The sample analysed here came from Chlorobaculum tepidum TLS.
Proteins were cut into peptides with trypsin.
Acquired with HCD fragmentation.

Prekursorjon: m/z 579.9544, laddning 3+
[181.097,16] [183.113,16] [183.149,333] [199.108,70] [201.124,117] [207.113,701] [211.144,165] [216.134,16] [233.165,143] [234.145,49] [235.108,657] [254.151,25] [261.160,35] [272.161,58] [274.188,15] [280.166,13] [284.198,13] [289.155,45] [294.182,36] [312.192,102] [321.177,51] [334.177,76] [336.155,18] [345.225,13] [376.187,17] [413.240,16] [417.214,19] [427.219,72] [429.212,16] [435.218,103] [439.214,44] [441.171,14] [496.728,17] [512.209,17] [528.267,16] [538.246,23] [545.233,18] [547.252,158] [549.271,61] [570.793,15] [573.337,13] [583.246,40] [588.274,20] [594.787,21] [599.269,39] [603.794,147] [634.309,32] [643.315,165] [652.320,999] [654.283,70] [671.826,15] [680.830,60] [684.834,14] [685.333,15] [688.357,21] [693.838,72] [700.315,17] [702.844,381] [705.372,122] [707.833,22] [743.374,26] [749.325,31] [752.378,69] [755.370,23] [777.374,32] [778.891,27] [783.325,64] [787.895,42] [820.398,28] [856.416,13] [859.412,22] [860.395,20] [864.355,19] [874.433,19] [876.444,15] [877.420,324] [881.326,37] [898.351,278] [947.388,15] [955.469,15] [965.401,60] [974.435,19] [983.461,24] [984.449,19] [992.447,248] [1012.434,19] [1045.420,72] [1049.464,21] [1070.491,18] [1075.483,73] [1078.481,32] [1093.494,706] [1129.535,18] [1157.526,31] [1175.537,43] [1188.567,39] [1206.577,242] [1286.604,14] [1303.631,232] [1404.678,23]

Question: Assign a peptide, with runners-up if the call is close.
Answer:
  YAVTPLTDGDRPMSSK - 99%

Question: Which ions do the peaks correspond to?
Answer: internal TP-H2O (181.097) | internal VT-H2O (183.113) | internal PL-CO (183.149) | internal TP (199.108) | internal VT (201.124) | a2 (207.113) | internal PL (211.144) | y2-H2O (216.134) | y2 (234.145) | b2 (235.108) | internal AVT-H2O (254.151) | internal AVT (272.161) | internal TPL-H2O (294.182) | internal TPL (312.192) | y3 (321.177) | b3 (334.177) | internal TPLT (413.240) | b4-H2O (417.214) | internal PLTD (427.219) | y8^2+ (439.214) | y9^2+ (496.728) | y10-H2O^2+ (538.246) | y10^2+ (547.252) | y5 (549.271) | y11-H2O^2+ (594.787) | internal PLTDGD (599.269) | y11^2+ (603.794) | y12-H2O^2+ (643.315) | y12^2+ (652.320) | y13-H2O^2+ (693.838) | y13^2+ (702.844) | y6 (705.372) | y14-H2O^2+ (743.374) | y14^2+ (752.378) | y15-H2O^2+ (778.891) | y15^2+ (787.895) | y7 (820.398) | y8-H2O (859.412) | y8-NH3 (860.395) | y8 (877.420) | y9-H2O (974.435) | y9 (992.447) | y10-H2O (1075.483) | y10 (1093.494) | y11-H2O (1188.567) | y11 (1206.577) | y12-NH3 (1286.604) | y12 (1303.631) | y13 (1404.678)